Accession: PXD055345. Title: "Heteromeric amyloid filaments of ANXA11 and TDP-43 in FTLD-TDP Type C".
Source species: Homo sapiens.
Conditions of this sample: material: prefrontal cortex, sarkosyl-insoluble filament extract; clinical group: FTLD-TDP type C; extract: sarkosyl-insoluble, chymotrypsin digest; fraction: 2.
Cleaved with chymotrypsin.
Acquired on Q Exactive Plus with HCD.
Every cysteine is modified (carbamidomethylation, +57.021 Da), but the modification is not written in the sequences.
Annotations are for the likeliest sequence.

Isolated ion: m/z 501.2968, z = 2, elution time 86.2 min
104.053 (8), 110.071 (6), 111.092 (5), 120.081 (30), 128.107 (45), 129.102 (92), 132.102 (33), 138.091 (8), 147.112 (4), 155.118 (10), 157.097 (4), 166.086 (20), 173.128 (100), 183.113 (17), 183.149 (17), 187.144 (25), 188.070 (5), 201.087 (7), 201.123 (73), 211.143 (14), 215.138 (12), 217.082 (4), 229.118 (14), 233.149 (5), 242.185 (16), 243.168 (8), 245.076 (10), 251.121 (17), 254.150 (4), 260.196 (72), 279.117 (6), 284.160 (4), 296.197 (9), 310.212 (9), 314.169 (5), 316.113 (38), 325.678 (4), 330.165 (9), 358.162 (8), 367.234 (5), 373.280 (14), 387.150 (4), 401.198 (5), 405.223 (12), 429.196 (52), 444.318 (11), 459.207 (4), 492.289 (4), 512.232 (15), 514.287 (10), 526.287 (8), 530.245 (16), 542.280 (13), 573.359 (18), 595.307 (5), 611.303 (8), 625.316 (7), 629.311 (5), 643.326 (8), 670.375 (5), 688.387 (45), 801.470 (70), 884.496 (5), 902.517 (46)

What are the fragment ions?
173.128 [a2], 201.123 [b2], 260.196 [y2], 801.470 [y7], 429.196 [LDEA internal], 902.517 [y8], 688.387 [y6], 316.113 [DEA internal], 132.102 [y1], 187.144 [TL-CO internal], 573.359 [y5], 183.113 [b2-H2O], 242.185 [y2-H2O], 373.280 [y3], 229.118 [LD internal], 215.138 [TL internal], 444.318 [y4], 245.076 [DE internal], 330.165 [TLD internal], 296.197 [b3-H2O], 358.162 [LDE internal], 611.303 [b6-H2O], 243.168 [y2-NH3], 201.087 [EA internal], 629.311 [b6], 670.375 [y6-H2O], 314.169 [EAI internal], 459.207 [TLDE internal], 217.082 [DE-CO internal], 492.289 [precursor-H2O(2+)]

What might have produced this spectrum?
- VTLDEAIKI - confident

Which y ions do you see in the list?
y1, y2, y3, y4, y5, y6, y7 and y8.

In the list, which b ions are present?
b2 and b6.